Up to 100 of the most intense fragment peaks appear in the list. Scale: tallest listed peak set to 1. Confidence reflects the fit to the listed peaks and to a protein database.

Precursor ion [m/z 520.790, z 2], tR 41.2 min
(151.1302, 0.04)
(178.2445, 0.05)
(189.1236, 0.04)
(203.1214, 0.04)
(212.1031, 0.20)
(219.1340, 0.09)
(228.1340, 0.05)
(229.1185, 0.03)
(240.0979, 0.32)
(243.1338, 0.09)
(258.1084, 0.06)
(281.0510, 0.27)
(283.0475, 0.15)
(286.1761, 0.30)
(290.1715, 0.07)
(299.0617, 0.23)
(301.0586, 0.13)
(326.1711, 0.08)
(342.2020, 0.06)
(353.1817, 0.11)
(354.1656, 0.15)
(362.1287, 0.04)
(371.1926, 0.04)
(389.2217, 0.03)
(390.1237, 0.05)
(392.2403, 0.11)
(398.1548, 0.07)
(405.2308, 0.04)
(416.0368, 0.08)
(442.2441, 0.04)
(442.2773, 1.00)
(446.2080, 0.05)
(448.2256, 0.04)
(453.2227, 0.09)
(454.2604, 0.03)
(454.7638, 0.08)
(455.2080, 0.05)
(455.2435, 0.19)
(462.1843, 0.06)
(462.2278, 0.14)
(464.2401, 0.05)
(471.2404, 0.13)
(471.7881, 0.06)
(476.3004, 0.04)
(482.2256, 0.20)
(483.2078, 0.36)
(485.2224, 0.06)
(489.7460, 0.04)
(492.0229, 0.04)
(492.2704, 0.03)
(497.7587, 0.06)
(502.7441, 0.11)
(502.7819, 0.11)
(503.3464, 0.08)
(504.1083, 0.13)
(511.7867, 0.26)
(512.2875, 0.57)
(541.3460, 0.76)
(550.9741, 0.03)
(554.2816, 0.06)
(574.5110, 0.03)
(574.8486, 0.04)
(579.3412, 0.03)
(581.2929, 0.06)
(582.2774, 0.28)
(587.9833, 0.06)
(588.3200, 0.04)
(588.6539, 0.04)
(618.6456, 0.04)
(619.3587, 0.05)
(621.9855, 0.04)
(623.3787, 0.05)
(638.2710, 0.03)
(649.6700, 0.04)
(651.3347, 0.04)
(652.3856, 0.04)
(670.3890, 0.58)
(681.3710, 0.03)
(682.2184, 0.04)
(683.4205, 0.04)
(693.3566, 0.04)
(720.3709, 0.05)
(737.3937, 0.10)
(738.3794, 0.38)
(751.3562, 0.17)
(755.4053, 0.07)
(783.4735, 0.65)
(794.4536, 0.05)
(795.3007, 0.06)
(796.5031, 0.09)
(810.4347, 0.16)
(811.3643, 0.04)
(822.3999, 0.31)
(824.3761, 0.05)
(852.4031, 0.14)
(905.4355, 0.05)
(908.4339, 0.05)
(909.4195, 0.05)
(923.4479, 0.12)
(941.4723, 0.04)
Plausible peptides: {"QEIEVRPGI": "99%"}
Modified residues: none; Theoretical neutral mass: 1039.5662 Da; Cleavages seen: 7 of 8; From protein: Eukaryotic translation initiation factor 2 subunit 3 (EIF2S3, P41091); Position in protein: 292-300; Organism: Homo sapiens; Observed mass: 1039.565 Da; Stretches of unproven order: Q1-E2
Peaks accounted for: 189.1236 -> y2; 229.1185 -> internal EV; 240.0979 -> b2-H2O; 243.1338 -> internal EI; 258.1084 -> b2; 286.1761 -> y3; 342.2020 -> internal IEV; 353.1817 -> b3-H2O; 354.1656 -> b3-NH3; 371.1926 -> b3; 392.2403 -> y7 2+; 442.2773 -> y4; 455.2435 -> b8 2+; 482.2256 -> b4-H2O; 483.2078 -> b4-NH3; 511.7867 -> prec-H2O 2+; 541.3460 -> y5; 581.2929 -> b5-H2O; 582.2774 -> b5-NH3; 670.3890 -> y6; 737.3937 -> b6-H2O; 738.3794 -> b6-NH3; 755.4053 -> b6; 783.4735 -> y7

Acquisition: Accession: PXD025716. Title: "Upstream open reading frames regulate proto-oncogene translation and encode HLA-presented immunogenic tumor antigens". The specimen is from Homo sapiens. Recorded for this sample: material: CD34-enriched hematopoietic progenitor cells from mobilized blood; clinical group: benign (no hematological malignancy); extract: HLA class I peptides (W6/32 immunoaffinity); method: nano-LC-MS/MS, Orbitrap Fusion Lumos, CID, positive. The spectra come from peptides that were not subjected to protease digestion. MS/MS fragmentation: CID.